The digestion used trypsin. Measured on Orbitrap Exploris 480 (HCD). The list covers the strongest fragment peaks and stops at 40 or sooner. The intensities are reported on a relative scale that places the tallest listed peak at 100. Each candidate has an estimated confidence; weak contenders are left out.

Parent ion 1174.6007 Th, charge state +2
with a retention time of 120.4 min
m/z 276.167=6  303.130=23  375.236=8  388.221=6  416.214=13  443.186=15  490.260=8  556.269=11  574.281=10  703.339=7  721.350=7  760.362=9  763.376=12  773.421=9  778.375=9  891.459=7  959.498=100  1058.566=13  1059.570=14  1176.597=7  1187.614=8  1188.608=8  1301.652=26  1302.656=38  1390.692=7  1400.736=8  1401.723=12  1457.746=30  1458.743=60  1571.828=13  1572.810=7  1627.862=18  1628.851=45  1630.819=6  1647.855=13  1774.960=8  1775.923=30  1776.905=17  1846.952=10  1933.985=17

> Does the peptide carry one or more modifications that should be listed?
Reportable modification: yes; carbamidomethylation on C18.

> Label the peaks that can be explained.
276.167 y2 +TR
375.236 y3 +V
490.260 y4 +D
763.376 y6 +C(+57.02)L
959.498 y8 +PV
1058.566 y9 +V
1187.614 y10 +E
1301.652 y11 +N
1400.736 y12 +V
1457.746 y13 +G
1627.862 y15 +GL
303.130 b4
416.214 b5 +I
574.281 b7 +SA
721.350 b8 +F
778.375 b9 +G
891.459 b10 +L
556.269 b7-H2O
703.339 b8-H2O
760.362 b9-H2O
388.221 a5
1059.570 y9 13C
1188.608 y10 13C
1302.656 y11 13C

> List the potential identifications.
SSGAISAFGLGVNEVPVC(+57.02)LDVTR
Confidence: 0.99
Close rivals: nothing close

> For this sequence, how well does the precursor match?
That is an error of +1.1 ppm, since the calculated m/z is 1174.5994.

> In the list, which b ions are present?
b4, b5, b7, b8, b9 and b10.

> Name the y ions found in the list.
y2, y3, y4, y6, y8, y9, y10, y11, y12, y13 and y15.

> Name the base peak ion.
The ion y8 gives the peak at m/z 959.498; it corresponds to the last 8 residues (PVCLDVTR), charge 1+.